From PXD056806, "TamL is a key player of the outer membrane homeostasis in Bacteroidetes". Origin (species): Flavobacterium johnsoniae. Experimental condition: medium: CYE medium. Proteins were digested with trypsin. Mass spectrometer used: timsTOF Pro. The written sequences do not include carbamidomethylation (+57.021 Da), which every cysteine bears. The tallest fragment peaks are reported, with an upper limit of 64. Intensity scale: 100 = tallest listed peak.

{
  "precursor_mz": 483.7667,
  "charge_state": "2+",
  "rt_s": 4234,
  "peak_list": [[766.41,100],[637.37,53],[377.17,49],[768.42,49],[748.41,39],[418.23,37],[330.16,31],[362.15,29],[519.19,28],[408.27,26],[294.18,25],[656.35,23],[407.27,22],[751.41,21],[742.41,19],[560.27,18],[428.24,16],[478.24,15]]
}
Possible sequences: {"SIEMVLFK": 0.90}
Mods: none; Elemental formula: C45H75N9O12S; Calculated mass: 965.5256 Da; Explained intensity: 48%; Cleavages seen: 4 of 7; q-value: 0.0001; Measured neutral mass: 965.519 Da; Residues whose order the peaks leave open: S1-I2, M4-V5, F7-K8
Fragment ions: [(294.18, "y2"), (407.27, "y3"), (637.37, "y5"), (766.41, "y6"), (330.16, "b3"), (560.27, "b5"), (748.41, "y6-H2O")]